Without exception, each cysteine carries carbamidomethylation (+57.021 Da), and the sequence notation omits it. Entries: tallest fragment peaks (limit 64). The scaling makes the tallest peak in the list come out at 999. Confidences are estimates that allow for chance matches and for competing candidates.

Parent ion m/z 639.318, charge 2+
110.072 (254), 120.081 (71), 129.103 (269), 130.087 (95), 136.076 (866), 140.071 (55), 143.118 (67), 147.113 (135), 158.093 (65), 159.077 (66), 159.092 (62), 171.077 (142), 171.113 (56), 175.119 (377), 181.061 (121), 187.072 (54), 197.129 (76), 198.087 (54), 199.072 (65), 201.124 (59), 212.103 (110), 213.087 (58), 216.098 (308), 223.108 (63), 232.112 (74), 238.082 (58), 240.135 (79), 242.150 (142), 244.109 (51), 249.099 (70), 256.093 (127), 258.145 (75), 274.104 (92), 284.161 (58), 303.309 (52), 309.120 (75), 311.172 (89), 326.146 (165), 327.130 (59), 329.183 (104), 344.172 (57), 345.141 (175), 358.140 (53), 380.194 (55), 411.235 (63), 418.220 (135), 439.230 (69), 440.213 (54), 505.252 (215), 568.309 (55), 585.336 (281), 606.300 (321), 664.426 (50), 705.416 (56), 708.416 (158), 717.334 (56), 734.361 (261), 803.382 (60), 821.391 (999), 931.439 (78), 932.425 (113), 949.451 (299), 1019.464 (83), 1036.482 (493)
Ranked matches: {"AGLSQSQTSGWR": "high, 99%"}
Modifications: none
Bond coverage: 8 of 11
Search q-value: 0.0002
Assigned peaks: 175.119 y1; 418.220 y3; 505.252 y4; 606.300 y5; 734.361 y6; 821.391 y7; 949.451 y8; 1036.482 y9; 242.150 b3; 329.183 b4; 158.093 y1-NH3; 344.172 y2-NH3; 717.334 y6-NH3; 803.382 y7-H2O; 931.439 y8-H2O; 932.425 y8-NH3; 1019.464 y9-NH3; 311.172 b4-H2O; 439.230 b5-H2O; 440.213 b5-NH3; 143.118 int. GL-CO; 171.113 int. GL; 198.087 int. SQ-H2O; 201.124 int. LS; 216.098 int. SQ; 240.135 int. GLS-H2O; 244.109 int. GW; 258.145 int. GLS; 159.092 Imm-W

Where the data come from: Sample source (organism): Mus musculus. Sample conditions: strain: C57BL/6J; material: isolated lung alveolar type 2 cells; genotype: Sftpc I73T knock-in (I73T/CreERT). enzyme=trypsin. Instrument: Q Exactive HF (fragmentation by HCD).